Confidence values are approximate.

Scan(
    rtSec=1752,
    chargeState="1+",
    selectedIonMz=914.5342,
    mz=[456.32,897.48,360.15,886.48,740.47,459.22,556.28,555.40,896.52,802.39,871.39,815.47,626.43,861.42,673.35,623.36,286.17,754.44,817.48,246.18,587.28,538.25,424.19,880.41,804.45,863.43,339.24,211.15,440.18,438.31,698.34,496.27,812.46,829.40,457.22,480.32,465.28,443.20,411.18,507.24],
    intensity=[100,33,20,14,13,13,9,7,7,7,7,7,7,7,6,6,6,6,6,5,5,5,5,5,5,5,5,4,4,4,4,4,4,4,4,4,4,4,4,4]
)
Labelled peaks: 246.18 is y2 +KV, 456.32 is y4 +PL, 555.40 is y5 +V, 626.43 is y6 +A, 740.47 is y7 +N, 360.15 is b4, 459.22 is b5 +V, 556.28 is b6 +P, 438.31 is y4-H2O, 538.25 is b6-H2O, 896.52 is prec-H2O, 211.15 is internal PL, 339.24 is internal PLK
Top candidate: SSNAVPLKV
Est. probability: 99%
Modified residues: none
Chemical formula: C40H71N11O13
Backbone bonds with an ion: 6 of 8
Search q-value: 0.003
Taxon: Homo sapiens
Precursor neutral mass: 913.527 Da

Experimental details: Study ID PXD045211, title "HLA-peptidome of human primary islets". The sample was taken from Homo sapiens. A protease was not used on the sample before the peptides were measured. Instrument: timsTOF SCP.